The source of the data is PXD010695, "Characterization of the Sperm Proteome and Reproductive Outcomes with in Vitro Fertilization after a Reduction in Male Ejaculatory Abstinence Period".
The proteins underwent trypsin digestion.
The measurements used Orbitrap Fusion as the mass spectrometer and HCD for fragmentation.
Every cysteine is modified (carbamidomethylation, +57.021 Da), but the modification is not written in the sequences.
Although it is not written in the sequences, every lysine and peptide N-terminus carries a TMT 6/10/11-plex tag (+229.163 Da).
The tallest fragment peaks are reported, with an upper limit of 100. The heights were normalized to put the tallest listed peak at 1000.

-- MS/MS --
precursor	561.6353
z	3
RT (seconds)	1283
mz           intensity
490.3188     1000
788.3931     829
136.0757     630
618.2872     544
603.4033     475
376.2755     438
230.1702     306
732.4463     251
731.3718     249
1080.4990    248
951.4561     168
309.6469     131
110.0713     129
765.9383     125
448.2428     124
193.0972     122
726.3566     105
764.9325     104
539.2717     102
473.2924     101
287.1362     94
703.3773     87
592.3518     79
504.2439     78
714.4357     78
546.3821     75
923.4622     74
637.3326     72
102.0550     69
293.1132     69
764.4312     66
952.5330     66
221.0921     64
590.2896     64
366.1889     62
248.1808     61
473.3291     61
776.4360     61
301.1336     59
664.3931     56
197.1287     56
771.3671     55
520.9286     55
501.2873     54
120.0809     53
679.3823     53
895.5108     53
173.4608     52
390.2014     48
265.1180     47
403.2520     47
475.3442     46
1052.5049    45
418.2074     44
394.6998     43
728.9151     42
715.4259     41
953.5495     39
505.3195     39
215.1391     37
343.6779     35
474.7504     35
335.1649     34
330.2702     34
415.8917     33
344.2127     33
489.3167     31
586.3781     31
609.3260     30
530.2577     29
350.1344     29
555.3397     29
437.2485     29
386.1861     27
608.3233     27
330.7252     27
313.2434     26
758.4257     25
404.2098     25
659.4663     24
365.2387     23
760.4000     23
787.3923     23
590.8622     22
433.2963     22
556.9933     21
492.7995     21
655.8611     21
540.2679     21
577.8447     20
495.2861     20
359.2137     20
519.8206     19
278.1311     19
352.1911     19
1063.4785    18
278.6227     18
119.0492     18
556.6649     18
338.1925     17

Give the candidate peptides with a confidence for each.
CNNLGYEINK (confidence 0.99)

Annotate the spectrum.
y1+ 376.28
y2+ 490.32
y3+ 603.40
y4+ 732.45
y5+ 895.51
y6+ 952.53
b1+ 390.20
b2+ 504.24
b3+ 618.29
b4+ 731.37
b5+ 788.39
b6+ 951.46
b7+ 1080.50
y2-NH3+ 473.29
y3-NH3+ 586.38
y4-H2O+ 714.44
y4-NH3+ 715.43
b5-NH3+ 771.37
b7-NH3+ 1063.48
a3+ 590.29
a4+ 703.38
a5+ 760.40
a6+ 923.46
a7+ 1052.50
int GY-CO 193.10
int GY 221.09
int YE-CO 265.12
int YE 293.11
int GYE 350.13
immonium E 102.06
immonium Y 136.08
intact tag 230.17

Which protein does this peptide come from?
Lipoprotein lipase (LPL, P06858), residues 310 to 319.